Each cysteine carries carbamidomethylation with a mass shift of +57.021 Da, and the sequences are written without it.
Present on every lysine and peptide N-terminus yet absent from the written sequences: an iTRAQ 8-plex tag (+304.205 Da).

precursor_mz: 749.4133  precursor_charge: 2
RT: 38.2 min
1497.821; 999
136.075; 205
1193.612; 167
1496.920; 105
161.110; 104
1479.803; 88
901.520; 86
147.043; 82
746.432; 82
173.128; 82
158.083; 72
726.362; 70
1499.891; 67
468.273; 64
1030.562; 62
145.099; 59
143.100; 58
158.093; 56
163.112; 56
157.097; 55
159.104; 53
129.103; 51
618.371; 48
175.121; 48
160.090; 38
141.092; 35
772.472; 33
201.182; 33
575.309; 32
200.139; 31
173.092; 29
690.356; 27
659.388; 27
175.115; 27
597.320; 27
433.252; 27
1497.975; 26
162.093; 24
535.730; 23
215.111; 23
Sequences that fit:
1) YEELQVTVGR | 99%
Modifications: only the fixed ones
Mass error: -1.4 ppm
Bonds covered: 5 of 9
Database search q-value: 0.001
Measured neutral mass: 1496.812 Da
What each peak is:
m/z 136.075: Y immonium
m/z 158.093: y1-NH3
m/z 175.121: y1
m/z 215.111: y2-NH3
m/z 468.273: b1
m/z 597.320: b2
m/z 659.388: y6
m/z 726.362: b3
m/z 772.472: y7
m/z 901.520: y8
m/z 1030.562: y9
m/z 1497.821: parent

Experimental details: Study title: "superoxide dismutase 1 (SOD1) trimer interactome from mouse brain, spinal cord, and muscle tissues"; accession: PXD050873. This sample is of Mus musculus origin. The study seeks proteins that bind SOD1 oligomers (trimers) in mouse tissues. Purified SOD1 proteins were coupled to magnetic beads and used as bait in pull-downs from wild-type mouse brain, spinal cord and skeletal muscle lysates, and bound proteins were identified by mass spectrometry; the runs here cover spinal cord and skeletal muscle pull-downs with two SOD1 mutant baits. The sample: genotype: wild type; material: skeletal muscle; extract: bead-bound proteins from SOD1 pull-down. The digesting enzyme was trypsin. Mass spectrometer: 5800 TOF/TOF.